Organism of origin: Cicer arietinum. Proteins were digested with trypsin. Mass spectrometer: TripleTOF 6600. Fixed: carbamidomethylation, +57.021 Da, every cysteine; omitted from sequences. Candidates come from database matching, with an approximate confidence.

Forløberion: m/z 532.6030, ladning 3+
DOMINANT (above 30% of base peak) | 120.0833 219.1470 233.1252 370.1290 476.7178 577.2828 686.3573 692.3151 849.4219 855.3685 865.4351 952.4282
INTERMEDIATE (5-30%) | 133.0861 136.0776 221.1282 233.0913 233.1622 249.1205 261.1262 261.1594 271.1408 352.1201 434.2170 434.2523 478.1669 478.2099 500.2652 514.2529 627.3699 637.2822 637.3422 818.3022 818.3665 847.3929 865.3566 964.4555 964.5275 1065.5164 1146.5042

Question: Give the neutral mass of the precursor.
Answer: 1594.787 Da; that is (m/z − 1.00728) times 3.

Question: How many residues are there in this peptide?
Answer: 14 amino acid residues.

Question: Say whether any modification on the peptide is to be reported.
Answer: No.

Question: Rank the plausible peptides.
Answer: LFVGNLPYDVDSEK (99%)

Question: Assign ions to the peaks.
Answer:
952.4282	y8
476.7178	y8²⁺
120.0833	immonium F
692.3151	y6
855.3685	y7
577.2828	y5
136.0776	immonium Y
261.1594	b2
271.1408	internal VGN
233.1622	a2
478.2099	y4
1065.5164	y9

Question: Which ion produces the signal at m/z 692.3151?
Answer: The peak at m/z 692.3151 is assigned to y6, which represents the last 6 residues (DVDSEK), charge 1+.

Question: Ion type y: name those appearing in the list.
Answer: y4, y5, y6, y7, y8 and y9.